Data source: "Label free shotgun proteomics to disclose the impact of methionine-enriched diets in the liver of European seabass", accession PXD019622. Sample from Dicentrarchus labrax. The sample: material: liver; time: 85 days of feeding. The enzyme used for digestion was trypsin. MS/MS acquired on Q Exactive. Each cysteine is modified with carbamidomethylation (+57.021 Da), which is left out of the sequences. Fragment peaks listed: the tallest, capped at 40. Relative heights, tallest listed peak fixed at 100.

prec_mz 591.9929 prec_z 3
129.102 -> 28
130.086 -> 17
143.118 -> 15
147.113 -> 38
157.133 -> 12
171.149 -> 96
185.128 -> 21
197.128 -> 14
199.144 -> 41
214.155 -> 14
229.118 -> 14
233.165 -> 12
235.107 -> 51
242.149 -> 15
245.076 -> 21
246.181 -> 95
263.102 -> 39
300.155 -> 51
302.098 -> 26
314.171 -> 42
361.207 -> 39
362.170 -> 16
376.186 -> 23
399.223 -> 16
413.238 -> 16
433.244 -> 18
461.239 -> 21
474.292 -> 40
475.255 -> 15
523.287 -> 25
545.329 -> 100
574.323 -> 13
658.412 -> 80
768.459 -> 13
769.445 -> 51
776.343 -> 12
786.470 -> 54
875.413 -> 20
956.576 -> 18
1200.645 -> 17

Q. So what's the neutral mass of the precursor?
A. That works out to 1772.957 Da: (m/z − 1.00728) × 3.

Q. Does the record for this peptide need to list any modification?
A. None.

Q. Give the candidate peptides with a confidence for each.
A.
1) VVDFIDEGIQIALDVK 99%

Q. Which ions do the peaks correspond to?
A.
147.113  y1
246.181  y2
361.207  y3
474.292  y4
545.329  y5
658.412  y6
786.470  y7
956.576  y9
1200.645  y11
199.144  b2
314.171  b3
461.239  b4
574.323  b5
875.413  b8
129.102  y1-H2O
130.086  y1-NH3
768.459  y7-H2O
769.445  y7-NH3
171.149  a2
433.244  a4
157.133  int(IA-CO)
185.128  int(IA)
214.155  int(IQ-CO)
229.118  int(ID)
235.107  int(DF-CO)
242.149  int(IQ)
245.076  int(DE)
263.102  int(DF)
300.155  int(EGI)
302.098  int(DEG)
362.170  int(VDF)
376.186  int(DFI)
399.223  int(ALDV)
413.238  int(IALD)
475.255  int(VDFI)